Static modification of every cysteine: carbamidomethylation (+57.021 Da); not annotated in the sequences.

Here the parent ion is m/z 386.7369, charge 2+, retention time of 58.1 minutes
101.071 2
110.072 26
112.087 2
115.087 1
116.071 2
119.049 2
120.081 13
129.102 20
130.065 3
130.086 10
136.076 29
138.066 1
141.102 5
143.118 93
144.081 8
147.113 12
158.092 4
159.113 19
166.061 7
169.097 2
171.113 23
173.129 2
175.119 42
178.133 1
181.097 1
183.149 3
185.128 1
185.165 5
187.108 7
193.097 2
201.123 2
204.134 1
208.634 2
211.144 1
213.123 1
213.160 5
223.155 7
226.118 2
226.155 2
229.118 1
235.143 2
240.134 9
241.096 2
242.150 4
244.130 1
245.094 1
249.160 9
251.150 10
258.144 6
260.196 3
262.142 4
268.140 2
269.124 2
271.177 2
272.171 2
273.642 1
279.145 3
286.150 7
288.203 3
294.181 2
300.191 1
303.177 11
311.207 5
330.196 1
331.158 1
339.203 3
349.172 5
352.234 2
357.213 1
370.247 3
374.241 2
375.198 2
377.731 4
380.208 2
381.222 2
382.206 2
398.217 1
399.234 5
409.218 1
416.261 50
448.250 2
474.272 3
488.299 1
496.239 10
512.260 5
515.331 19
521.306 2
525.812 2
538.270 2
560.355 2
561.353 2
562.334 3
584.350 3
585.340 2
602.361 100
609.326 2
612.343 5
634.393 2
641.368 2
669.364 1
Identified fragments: 602.361 = y5; 143.118 = a2; 416.261 = y3; 175.119 = y1; 171.113 = b2; 515.331 = y4; 159.113 = int SV-CO; 303.177 = y2; 240.134 = b3-H2O; 286.150 = y2-NH3; 187.108 = int SV; 258.144 = b3; 399.234 = y3-NH3; 185.165 = int VL-CO; 213.160 = int VL; 242.150 = int LQ; 158.092 = y1-NH3; 377.731 = precursor-H2O++; 584.350 = y5-H2O; 339.203 = b4-H2O; 201.123 = int LS; 585.340 = y5-NH3; 173.129 = int LS-CO; 101.071 = Q immonium; 112.087 = R-NH3 immonium; 169.097 = int SV-H2O; 357.213 = b4; 300.191 = int LSV
Best match: GLSVLQR
Confidence: good
Competing matches: none
Chemical formula: C33H61N11O10
Monoisotopic mass: 771.4603 Da
Precursor mass error: -1.3 ppm
Explained intensity: 60%
Bonds covered: 5 of 6
Neutral mass: 771.459 Da

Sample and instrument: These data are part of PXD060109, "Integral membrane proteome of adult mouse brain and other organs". Organism of origin: Mus musculus. Sample conditions: genotype: wild type; material: forebrain; extract: integral membrane fraction (carbonate-extracted); time: adult. The sample was digested using trypsin.